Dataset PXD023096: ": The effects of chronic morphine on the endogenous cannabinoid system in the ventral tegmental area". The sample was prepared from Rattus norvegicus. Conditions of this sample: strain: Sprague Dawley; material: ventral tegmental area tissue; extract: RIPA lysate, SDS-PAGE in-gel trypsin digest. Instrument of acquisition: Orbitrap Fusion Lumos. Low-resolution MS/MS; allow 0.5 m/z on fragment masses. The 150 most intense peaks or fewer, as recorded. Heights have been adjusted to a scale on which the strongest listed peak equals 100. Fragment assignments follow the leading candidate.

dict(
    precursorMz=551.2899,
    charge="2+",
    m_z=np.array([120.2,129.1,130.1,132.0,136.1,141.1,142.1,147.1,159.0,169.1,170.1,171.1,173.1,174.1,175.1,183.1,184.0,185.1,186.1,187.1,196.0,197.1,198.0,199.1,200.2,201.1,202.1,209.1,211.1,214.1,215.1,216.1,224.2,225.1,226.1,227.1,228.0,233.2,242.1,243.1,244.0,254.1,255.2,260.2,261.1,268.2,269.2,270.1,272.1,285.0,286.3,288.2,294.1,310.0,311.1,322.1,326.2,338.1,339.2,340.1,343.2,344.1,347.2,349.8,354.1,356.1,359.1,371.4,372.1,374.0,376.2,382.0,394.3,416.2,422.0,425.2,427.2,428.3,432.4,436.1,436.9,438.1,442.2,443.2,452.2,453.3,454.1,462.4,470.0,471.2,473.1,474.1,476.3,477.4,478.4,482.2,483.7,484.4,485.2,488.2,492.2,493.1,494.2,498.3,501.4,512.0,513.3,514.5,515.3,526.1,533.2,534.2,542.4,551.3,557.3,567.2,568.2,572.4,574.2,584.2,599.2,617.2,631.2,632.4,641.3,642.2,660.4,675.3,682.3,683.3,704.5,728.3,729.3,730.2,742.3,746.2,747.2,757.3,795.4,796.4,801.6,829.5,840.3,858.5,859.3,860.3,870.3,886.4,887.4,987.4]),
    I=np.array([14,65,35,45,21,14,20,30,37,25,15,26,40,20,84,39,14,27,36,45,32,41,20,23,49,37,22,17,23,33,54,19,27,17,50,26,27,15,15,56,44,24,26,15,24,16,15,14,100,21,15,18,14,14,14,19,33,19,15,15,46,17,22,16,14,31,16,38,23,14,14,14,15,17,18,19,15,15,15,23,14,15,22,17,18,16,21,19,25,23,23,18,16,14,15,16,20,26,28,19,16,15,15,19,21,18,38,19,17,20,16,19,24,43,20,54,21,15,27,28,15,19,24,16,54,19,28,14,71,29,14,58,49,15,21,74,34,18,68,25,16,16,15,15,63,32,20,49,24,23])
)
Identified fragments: 175.1 = y1 +R | 272.1 = y2 +P | 484.4 = y4 +LV | 631.2 = y5 +M[+15.9949] | 746.2 = y6 +D | 859.3 = y7 +I | 987.4 = y8 +Q | 243.1 = b2 +NQ | 356.1 = b3 +I | 354.1 = y3-NH3 | 226.1 = b2-NH3 | 454.1 = b4-NH3 | 215.1 = a2 | 542.4 = parent-H2O^2+ | 747.2 = y6 iso1 | 860.3 = y7 iso1
Interpretation: NQIDM[+15.9949]LVPR
Estimated probability: 0.99
Molecular formula: C46H80N14O15S | Calculated monoisotopic mass: 1100.5648 Da | Error: +0.4 ppm | Share of listed intensity explained: 18% | Source protein: Mitofusin-2 (Mfn2, Q8R500) | Position in protein: 511-519 | Organism: Rattus norvegicus | Precursor neutral mass: 1100.565 Da | Order not fixed by the main ion series: L6-V7